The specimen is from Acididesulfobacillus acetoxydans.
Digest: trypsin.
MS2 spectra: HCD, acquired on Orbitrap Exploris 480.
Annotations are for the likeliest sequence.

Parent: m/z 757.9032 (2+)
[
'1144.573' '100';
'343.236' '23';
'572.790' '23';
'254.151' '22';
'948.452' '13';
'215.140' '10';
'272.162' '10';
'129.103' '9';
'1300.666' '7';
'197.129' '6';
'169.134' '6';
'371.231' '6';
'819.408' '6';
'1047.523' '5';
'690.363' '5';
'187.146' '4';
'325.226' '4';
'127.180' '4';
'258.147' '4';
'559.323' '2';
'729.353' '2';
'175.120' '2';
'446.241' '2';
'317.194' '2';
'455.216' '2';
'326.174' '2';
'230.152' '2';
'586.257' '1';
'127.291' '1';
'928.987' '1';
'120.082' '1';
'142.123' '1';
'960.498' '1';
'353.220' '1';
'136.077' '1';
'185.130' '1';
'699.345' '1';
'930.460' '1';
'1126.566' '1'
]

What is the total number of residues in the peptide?
The peptide has 14 residues.

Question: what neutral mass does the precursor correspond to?
In daltons, 1513.792, from (m/z − 1.00728) × 2.

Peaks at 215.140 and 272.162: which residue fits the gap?
The match is glycine (G): gap 57.022, residue mass 57.021.

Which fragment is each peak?
175.120 y1
317.194 y3
446.241 y4
559.323 y5
690.363 y6
819.408 y7
948.452 y8
1047.523 y9
1144.573 y10
572.790 y10²⁺
1300.666 y12
215.140 b2
272.162 b3
371.231 b4
1126.566 y10-H2O
197.129 b2-H2O
254.151 b3-H2O
353.220 b4-H2O
187.146 a2
343.236 a4
258.147 internal-TGV
326.174 internal-PVE
455.216 internal-PVEE
586.257 internal-PVEEM
699.345 internal-PVEEML

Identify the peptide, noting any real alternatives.
LTGVPVEEMLEAAR, secure

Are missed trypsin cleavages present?
Count: 0.

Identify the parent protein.
Formate dehydrogenase (DEACI_0613, A0A8S0WMR2), residues 126 to 139.

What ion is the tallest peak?
Peak m/z 1144.573 -> y10: the last 10 residues (PVEEMLEAAR), charge 1+.

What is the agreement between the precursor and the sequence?
+7.1 ppm, based on a calculated m/z of 757.8978.